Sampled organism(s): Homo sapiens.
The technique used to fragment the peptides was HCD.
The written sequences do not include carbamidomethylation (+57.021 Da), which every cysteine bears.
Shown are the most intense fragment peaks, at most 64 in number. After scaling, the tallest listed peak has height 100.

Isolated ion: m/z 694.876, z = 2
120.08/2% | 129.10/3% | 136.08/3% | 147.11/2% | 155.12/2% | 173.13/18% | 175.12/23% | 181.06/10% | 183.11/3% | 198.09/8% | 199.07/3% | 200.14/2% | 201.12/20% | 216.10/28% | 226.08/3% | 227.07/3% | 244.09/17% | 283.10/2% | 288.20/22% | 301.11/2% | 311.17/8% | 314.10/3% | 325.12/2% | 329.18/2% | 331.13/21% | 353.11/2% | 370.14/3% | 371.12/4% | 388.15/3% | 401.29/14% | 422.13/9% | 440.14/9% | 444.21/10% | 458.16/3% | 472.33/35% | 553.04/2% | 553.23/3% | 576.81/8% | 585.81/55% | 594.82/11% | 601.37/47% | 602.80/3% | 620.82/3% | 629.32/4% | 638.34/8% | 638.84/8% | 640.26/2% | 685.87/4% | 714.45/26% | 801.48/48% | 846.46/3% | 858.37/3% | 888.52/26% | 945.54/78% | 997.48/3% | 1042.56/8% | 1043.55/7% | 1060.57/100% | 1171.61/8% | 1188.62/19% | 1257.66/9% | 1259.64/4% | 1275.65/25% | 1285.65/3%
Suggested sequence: ISQDGSSLEALLR
Conf.: high, 99%
Calculated monoisotopic mass: 1387.7307 Da | Intensity explained: 85% | Backbone bonds with an ion: 12 of 12 | Protein: Zinc finger protein ubi-d4 (DPF2, Q92785) | Location: 112-124 | Species: Homo sapiens | Neutral mass: 1387.737 Da | Residues whose order the peaks leave open: none
Annotation:
120.08/2% (?) | 129.10/3% (?) | 136.08/3% (?) | 147.11/2% (?) | 155.12/2% (?) | 173.13/18% (a2) | 175.12/23% (y1) | 181.06/10% (?) | 183.11/3% (b2-H2O) | 198.09/8% (SQ-H2O internal) | 199.07/3% (?) | 200.14/2% (?) | 201.12/20% (b2) | 216.10/28% (SQ internal) | 226.08/3% (?) | 227.07/3% (?) | 244.09/17% (QD internal) | 283.10/2% (?) | 288.20/22% (y2) | 301.11/2% (QDG internal) | 311.17/8% (b3-H2O) | 314.10/3% (?) | 325.12/2% (?) | 329.18/2% (b3) | 331.13/21% (SQD internal) | 353.11/2% (?) | 370.14/3% (?) | 371.12/4% (?) | 388.15/3% (SQDG internal) | 401.29/14% (y3) | 422.13/9% (?) | 440.14/9% (?) | 444.21/10% (b4) | 458.16/3% (?) | 472.33/35% (y4) | 553.04/2% (?) | 553.23/3% (?) | 576.81/8% (?) | 585.81/55% (y11-H2O²⁺) | 594.82/11% (y11²⁺) | 601.37/47% (y5) | 602.80/3% (?) | 620.82/3% (?) | 629.32/4% (y12-H2O²⁺) | 638.34/8% (y12²⁺) | 638.84/8% (y12²⁺ iso1) | 640.26/2% (?) | 685.87/4% (parent-H2O²⁺) | 714.45/26% (y6) | 801.48/48% (y7) | 846.46/3% (?) | 858.37/3% (?) | 888.52/26% (y8) | 945.54/78% (y9) | 997.48/3% (?) | 1042.56/8% (y10-H2O) | 1043.55/7% (y10-NH3) | 1060.57/100% (y10) | 1171.61/8% (?) | 1188.62/19% (y11) | 1257.66/9% (?) | 1259.64/4% (?) | 1275.65/25% (y12) | 1285.65/3% (?)